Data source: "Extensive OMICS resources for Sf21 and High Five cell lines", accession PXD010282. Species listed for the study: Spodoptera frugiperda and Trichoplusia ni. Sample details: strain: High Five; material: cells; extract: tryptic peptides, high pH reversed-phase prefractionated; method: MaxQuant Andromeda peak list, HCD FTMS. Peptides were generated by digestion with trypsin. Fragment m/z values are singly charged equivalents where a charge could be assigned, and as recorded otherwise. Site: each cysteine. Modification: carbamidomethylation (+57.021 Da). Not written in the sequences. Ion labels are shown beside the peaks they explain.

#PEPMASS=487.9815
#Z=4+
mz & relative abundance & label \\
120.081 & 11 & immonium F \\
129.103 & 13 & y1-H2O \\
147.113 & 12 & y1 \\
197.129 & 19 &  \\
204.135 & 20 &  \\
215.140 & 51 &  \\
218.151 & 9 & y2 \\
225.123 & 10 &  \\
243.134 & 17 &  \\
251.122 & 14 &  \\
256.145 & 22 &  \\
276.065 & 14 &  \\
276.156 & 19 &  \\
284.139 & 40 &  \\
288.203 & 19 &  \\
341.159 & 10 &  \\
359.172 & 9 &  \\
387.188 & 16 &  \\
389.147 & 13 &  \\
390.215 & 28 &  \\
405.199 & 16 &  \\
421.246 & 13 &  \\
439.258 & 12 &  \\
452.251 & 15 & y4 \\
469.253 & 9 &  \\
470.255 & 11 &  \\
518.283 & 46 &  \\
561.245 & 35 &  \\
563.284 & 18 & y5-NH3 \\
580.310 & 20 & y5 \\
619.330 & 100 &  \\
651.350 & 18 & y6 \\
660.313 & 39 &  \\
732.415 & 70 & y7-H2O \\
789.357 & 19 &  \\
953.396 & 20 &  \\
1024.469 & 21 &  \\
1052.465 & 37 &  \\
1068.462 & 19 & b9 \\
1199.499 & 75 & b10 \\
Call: M(+15.99)FVDHGHEVMVAQSFAK
Chance of being right: 60%
Also possible: MFVDHGHEVM(+15.99)VAQSFAK - 30%
Protein: Aspartate aminotransferase (LOC113493187, A0A7E5VEX4)
Position in protein: 262-278
Species: Trichoplusia ni
Measured neutral mass: 1947.897 Da